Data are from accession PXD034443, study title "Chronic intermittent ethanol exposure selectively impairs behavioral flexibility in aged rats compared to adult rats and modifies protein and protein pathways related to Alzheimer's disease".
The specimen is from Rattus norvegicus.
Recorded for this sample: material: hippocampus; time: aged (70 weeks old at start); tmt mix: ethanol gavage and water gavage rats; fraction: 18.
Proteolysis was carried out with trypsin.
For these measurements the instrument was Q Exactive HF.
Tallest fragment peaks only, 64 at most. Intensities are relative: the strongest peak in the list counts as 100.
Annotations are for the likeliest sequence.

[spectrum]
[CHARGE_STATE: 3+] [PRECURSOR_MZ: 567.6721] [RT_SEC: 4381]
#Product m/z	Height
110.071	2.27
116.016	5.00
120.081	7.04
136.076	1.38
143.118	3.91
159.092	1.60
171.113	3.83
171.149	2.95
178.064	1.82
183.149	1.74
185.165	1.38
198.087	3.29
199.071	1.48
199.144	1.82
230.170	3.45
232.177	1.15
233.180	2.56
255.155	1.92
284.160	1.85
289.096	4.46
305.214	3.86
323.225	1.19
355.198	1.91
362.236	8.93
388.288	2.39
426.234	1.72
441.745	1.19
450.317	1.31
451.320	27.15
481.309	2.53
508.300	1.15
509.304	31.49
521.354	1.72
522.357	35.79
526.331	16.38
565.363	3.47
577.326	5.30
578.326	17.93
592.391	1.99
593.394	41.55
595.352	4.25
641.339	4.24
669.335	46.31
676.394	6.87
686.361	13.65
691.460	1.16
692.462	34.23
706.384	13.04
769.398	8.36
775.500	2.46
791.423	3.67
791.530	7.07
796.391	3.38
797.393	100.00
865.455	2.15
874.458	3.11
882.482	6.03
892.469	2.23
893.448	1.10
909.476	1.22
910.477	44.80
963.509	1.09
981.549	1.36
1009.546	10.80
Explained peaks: 120.081 is Imm-F, 143.118 is int VA-CO, 171.113 is int VA, 171.149 is int VV-CO, 199.144 is int VV, 289.096 is int C[Carbamidomethyl]Q, 305.214 is cleaved tag, 362.236 is b(1), 451.320 is y(1), 481.309 is a(2), 509.304 is b(2), 522.357 is y(2), 593.394 is y(3), 641.339 is a(3), 669.335 is b(3), 692.462 is y(4), 769.398 is a(4), 791.530 is y(5), 797.393 is b(4), 882.482 is a(5), 892.469 is b(5)-H2O, 893.448 is b(5)-NH3, 910.477 is b(5), 981.549 is a(6), 1009.546 is b(6)
First choice: [TMTpro]-GFC[Carbamidomethyl]QLVVAAK[TMTpro] (confident)
Modifications: a TMTpro tag on the N-terminus, carbamidomethylation on C3 and a TMTpro tag on K10
Calculated mass: 1699.9940 Da
Precursor mass error: +0.3 ppm
Intensity explained: 75%
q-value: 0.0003
Protein match: RCG27287, isoform CRA_a (Slc12a6, A6HP46)
Protein's organism: Rattus norvegicus
Observed mass: 1699.994 Da
Residues whose order the peaks leave open: none